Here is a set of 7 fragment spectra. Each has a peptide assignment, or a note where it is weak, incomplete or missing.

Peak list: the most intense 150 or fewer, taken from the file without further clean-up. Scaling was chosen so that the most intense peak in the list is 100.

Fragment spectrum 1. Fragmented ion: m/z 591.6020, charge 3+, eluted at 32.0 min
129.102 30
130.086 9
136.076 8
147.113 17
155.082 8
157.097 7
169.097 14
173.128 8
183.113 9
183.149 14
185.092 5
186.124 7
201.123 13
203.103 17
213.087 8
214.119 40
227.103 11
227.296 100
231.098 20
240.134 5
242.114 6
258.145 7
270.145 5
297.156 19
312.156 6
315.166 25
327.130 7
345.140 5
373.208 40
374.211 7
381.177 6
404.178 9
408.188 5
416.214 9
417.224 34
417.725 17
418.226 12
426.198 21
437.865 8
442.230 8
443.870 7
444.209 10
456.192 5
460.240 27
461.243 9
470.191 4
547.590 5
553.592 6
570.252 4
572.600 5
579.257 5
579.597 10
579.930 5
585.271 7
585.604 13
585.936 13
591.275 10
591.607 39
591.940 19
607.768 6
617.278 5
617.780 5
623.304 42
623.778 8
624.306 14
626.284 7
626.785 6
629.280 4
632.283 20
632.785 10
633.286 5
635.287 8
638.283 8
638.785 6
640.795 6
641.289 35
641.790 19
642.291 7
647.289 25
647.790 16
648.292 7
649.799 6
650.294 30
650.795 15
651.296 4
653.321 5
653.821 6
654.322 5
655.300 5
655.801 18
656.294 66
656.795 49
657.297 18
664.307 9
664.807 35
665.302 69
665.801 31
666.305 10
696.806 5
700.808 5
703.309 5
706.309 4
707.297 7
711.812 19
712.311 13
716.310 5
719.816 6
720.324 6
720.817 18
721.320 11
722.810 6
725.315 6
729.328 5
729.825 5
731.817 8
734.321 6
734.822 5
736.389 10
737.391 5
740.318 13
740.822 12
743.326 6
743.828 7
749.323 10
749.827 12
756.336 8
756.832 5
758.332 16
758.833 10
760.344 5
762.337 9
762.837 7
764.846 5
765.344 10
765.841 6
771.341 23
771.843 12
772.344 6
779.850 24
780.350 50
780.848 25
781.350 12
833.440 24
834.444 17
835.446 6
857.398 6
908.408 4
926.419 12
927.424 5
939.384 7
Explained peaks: [(147.113, "y1"), (656.294, "y5"), (632.283, "y10++"), (696.806, "y11++"), (765.344, "y12++"), (623.778, "b10++"), (756.336, "b12++"), (129.102, "y1-H2O"), (130.086, "y1-NH3"), (638.283, "y5-H2O"), (227.103, "b2-NH3"), (585.604, "p-H2O+++"), (585.936, "p-H2O+++ M+1"), (632.785, "y10++ M+1"), (633.286, "y10++ M+2"), (657.297, "y5 M+1"), (756.832, "b12++ M+1"), (765.841, "y12++ M+1")]
Candidates:
* KDHEDFFTPQ[+0.9840]QHDK 0.25
* KDHEDFFTPQQ[+0.9840]HDK 0.05
Same sequence; the site is what is uncertain.

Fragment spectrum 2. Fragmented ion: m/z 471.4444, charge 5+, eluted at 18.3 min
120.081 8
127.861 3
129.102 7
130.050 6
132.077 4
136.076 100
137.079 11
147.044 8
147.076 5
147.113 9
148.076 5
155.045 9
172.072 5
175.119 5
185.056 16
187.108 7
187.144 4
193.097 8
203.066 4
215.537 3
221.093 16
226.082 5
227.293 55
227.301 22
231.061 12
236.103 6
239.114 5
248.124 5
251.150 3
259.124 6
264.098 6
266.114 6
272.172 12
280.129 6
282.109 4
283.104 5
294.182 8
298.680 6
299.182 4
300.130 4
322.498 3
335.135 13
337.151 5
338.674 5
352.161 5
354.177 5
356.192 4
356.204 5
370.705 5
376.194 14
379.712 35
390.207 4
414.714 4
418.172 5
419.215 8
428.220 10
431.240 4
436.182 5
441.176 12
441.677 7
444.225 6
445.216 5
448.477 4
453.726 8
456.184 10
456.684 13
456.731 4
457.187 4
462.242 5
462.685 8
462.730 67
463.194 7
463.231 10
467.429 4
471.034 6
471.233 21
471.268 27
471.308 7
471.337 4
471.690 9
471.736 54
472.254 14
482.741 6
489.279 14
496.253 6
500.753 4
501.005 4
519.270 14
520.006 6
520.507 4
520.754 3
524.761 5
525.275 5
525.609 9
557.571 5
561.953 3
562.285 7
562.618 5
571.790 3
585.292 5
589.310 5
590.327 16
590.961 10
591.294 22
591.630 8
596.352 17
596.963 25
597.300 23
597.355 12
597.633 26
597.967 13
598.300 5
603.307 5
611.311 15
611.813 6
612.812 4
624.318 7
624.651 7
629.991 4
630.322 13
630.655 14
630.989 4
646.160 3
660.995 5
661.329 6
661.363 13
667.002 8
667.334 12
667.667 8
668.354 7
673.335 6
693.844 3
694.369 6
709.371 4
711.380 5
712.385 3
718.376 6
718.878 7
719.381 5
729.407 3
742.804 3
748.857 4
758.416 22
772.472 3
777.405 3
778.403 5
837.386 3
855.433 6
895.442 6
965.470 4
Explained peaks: no assignments
Candidates: no reliable match

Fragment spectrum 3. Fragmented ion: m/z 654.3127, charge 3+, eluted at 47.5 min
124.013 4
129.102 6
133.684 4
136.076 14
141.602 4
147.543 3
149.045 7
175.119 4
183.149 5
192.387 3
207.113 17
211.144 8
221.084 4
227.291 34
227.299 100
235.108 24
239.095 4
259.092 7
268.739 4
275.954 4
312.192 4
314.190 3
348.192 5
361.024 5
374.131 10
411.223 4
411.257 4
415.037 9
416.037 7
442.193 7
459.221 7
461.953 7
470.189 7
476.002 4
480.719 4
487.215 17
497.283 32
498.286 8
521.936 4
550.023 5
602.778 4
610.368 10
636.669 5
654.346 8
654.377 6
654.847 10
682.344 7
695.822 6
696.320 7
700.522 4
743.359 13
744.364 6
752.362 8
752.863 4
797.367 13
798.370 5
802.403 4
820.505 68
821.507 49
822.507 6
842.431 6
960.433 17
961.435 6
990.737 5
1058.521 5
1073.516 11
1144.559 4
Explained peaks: [(175.119, "y1"), (743.359, "y6"), (842.431, "y7"), (1058.521, "y9"), (696.320, "y11++"), (802.403, "y13++"), (259.092, "b2"), (136.076, "imm. Y"), (744.364, "y6 M+1")]
Candidates:
* EEVVLWM[+15.9949]N[+0.9840]TVGPYHNR 0.35

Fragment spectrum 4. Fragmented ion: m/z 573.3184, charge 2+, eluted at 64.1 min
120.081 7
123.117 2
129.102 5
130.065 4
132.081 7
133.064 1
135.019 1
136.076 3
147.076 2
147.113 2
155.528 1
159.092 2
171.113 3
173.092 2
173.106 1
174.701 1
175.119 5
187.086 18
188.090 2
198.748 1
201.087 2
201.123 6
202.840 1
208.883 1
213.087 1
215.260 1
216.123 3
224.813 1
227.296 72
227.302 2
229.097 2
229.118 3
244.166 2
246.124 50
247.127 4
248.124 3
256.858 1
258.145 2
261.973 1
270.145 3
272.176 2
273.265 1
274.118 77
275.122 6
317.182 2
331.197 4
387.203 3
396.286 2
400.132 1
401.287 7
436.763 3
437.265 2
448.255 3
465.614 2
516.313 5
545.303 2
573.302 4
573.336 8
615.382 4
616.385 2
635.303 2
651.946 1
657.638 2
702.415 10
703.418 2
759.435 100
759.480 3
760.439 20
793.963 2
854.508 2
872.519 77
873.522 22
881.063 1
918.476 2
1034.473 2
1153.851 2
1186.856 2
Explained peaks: [(175.119, "y1"), (401.287, "y3"), (516.313, "y4"), (615.382, "y5"), (702.415, "y6"), (759.435, "y7"), (872.519, "y8"), (436.763, "y8++"), (274.118, "b2"), (387.203, "b3"), (854.508, "y8-H2O"), (246.124, "a2"), (171.113, "IG internal"), (201.123, "DI-CO internal"), (229.118, "DI internal"), (258.145, "IGS internal"), (159.092, "imm. W"), (247.127, "a2 M+1"), (275.122, "b2 M+1"), (437.265, "y8++ M+1"), (616.385, "y5 M+1"), (703.418, "y6 M+1"), (760.439, "y7 M+1"), (873.522, "y8 M+1")]
Candidates:
* SWIGSVDILR 0.99
Monoisotopic mass: 1144.6241 Da
Error: -1.6 ppm
Protein match: Protein-glutamine gamma-glutamyltransferase 2 (TGM2, P21980)
Order taken from the database: S1-W2

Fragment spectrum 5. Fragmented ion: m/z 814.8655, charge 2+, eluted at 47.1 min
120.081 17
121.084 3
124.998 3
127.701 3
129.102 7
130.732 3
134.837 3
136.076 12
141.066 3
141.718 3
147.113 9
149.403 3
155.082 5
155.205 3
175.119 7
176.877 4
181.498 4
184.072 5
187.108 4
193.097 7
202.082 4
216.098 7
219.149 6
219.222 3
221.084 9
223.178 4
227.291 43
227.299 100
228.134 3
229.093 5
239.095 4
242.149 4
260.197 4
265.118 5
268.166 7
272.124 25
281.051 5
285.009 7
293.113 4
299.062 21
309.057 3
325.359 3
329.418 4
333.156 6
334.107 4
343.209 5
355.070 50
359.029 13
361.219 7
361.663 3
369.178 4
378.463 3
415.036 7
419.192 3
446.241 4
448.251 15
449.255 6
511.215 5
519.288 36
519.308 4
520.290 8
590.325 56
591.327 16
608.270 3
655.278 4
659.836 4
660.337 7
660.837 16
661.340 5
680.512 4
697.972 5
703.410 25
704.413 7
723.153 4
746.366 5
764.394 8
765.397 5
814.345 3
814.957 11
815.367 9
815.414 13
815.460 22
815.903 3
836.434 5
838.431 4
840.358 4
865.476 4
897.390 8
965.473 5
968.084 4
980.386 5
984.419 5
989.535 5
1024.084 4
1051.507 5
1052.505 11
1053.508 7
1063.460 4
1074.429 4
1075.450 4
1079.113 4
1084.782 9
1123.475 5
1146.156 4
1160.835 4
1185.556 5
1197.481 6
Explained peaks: no assignments
Candidates: unidentified

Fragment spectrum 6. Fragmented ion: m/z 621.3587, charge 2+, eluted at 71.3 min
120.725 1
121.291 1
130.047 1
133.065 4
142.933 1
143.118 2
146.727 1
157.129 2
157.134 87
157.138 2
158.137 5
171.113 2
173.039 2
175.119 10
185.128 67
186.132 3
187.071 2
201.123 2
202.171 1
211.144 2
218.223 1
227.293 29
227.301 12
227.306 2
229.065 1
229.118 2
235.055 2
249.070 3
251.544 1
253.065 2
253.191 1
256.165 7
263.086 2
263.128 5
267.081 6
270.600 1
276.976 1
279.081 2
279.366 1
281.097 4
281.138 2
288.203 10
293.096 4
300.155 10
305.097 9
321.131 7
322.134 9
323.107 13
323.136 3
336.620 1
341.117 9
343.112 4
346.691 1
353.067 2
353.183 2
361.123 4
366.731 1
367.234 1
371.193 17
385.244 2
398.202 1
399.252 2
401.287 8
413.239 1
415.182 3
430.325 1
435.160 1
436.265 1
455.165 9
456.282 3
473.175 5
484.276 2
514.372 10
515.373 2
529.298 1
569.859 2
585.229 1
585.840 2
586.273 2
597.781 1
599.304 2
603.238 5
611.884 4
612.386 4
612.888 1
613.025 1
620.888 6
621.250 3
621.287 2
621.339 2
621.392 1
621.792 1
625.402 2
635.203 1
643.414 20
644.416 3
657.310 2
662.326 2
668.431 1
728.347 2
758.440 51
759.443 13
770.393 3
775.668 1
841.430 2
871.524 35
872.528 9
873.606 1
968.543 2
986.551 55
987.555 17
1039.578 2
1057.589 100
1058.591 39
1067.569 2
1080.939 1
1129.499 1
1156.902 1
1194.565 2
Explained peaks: [(175.119, "y1"), (288.203, "y2"), (401.287, "y3"), (514.372, "y4"), (643.414, "y5"), (758.440, "y6"), (871.524, "y7"), (436.265, "y7++"), (986.551, "y8"), (1057.589, "y9"), (529.298, "y9++"), (585.840, "y10++"), (185.128, "b2"), (256.165, "b3"), (371.193, "b4"), (484.276, "b5"), (599.304, "b6"), (728.347, "b7"), (841.430, "b8"), (625.402, "y5-H2O"), (968.543, "y8-H2O"), (1039.578, "y9-H2O"), (353.183, "b4-H2O"), (157.134, "a2"), (456.282, "a5"), (187.071, "AD internal"), (201.123, "DL-CO internal"), (229.118, "DL internal"), (300.155, "LAD internal"), (413.239, "LADL internal"), (415.182, "ADLD internal"), (158.137, "a2 M+1"), (186.132, "b2 M+1"), (515.373, "y4 M+1"), (644.416, "y5 M+1"), (759.443, "y6 M+1"), (872.528, "y7 M+1"), (987.555, "y8 M+1"), (1058.591, "y9 M+1")]
Candidates:
* ALADLDELLIR 0.99
Monoisotopic mass: 1240.7027 Da
Error: +0.1 ppm
Protein match: Basement membrane-specific heparan sulfate proteoglycan core protein (HSPG2, P98160)
Order taken from the database: none

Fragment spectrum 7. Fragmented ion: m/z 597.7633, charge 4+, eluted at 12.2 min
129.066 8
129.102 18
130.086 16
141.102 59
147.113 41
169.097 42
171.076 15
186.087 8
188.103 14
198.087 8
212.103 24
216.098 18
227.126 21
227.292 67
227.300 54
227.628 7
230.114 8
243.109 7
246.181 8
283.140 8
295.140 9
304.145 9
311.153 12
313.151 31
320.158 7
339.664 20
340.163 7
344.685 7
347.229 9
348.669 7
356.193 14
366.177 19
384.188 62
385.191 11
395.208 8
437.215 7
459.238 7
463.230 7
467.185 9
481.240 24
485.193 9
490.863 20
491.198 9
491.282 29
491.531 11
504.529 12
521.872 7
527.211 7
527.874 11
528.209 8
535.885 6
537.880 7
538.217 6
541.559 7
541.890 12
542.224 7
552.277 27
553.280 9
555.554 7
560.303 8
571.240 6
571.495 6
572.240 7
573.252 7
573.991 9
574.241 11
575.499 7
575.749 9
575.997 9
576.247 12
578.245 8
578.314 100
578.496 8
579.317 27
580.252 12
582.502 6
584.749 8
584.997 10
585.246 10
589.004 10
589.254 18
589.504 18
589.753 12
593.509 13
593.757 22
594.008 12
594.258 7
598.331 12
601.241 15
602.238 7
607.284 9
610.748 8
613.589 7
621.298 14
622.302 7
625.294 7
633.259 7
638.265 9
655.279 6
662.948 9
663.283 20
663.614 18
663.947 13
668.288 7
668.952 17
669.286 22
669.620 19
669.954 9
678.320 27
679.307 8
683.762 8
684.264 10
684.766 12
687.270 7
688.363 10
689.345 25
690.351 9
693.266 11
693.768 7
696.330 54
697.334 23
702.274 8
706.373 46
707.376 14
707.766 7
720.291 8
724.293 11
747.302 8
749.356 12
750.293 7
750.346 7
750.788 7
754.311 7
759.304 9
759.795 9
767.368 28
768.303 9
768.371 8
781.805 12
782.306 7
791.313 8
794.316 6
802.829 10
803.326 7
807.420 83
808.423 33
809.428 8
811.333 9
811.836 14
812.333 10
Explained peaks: [(147.113, "y1"), (246.181, "y2"), (347.229, "y3"), (491.282, "y5"), (578.314, "y6"), (706.373, "y7"), (807.420, "y8"), (811.333, "y16++"), (169.097, "b2"), (283.140, "b3"), (384.188, "b4"), (481.240, "b5"), (552.277, "b6"), (696.330, "b8"), (767.368, "b9"), (129.102, "y1-H2O"), (130.086, "y1-NH3"), (560.303, "y6-H2O"), (688.363, "y7-H2O"), (689.345, "y7-NH3"), (344.685, "y7-H2O++"), (395.208, "y8-H2O++"), (459.238, "y9-H2O++"), (802.829, "y16-NH3++"), (366.177, "b4-H2O"), (463.230, "b5-H2O"), (621.298, "b7-H2O"), (678.320, "b8-H2O"), (679.307, "b8-NH3"), (749.356, "b9-H2O"), (750.346, "b9-NH3"), (141.102, "a2"), (356.193, "a4"), (593.509, "p-NH3++++"), (129.066, "GA internal"), (186.087, "AN internal"), (188.103, "NT-CO internal"), (198.087, "NT-H2O internal"), (212.103, "PN internal"), (216.098, "NT internal"), (230.114, "QT internal"), (243.109, "GAN internal"), (295.140, "PNT-H2O internal"), (313.151, "PNT internal"), (385.191, "b4 M+1"), (553.280, "b6 M+1"), (579.317, "y6 M+1"), (593.757, "p-NH3++++ M+1"), (594.008, "p-NH3++++ M+2"), (594.258, "p-NH3++++ M+3"), (622.302, "b7-H2O M+1"), (690.351, "y7-NH3 M+1"), (697.334, "b8 M+1"), (707.376, "y7 M+1"), (768.371, "b9 M+1"), (803.326, "y16-NH3++ M+1"), (808.423, "y8 M+1"), (809.428, "y8 M+2"), (811.836, "y16++ M+1"), (812.333, "y16++ M+2")]
Candidates:
* APNTPASGANGDGSM[+15.9949]SQTQSGSTVK with a sodium ion in place of a proton (+21.982 Da); the site is not settled 0.90
Protein match: Protease 1 (P15636)

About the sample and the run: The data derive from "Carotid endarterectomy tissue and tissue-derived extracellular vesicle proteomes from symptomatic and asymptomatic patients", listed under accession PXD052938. The sample was sourced from Homo sapiens. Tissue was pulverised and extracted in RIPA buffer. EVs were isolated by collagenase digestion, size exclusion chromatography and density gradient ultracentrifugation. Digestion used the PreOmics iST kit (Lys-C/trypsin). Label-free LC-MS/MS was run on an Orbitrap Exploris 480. Proteins were cut into peptides with trypsin. Mass spectrometer: Orbitrap Exploris 480. Fragmentation method: HCD.